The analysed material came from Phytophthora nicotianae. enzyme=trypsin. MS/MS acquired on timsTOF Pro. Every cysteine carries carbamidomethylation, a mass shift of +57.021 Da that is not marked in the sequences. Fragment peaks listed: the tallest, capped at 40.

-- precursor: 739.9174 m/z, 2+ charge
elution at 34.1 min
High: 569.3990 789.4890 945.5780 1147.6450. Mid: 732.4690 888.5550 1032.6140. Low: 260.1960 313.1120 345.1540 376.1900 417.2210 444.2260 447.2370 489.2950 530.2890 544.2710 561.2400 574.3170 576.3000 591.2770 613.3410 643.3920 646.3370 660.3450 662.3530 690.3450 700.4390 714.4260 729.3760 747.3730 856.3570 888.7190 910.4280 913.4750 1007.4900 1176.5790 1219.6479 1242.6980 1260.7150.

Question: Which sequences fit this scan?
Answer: AFIDSGVGYPVIIK
How sure: 0.99

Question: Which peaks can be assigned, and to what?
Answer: y2 260.1960 | internal FID 376.1900 | y5 569.3990 | y11^2 574.3170 | b6 591.2770 | a7 662.3530 | b7 690.3450 | y6 732.4690 | b8 747.3730 | y7 789.4890 | y8 888.5550 | b9 910.4280 | y9 945.5780 | b10 1007.4900 | y10 1032.6140 | y11 1147.6450 | b12 1219.6479 | y12-H2O 1242.6980 | y12 1260.7150

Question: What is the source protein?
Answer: pyruvate carboxylase (L914_01321, W2P382), residues 216 to 229 (shared; other genes: 4).

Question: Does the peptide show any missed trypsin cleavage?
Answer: No missed sites.

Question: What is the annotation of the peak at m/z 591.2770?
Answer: That peak, m/z 591.2770, is b6: the first 6 residues (AFIDSG), charge 1+.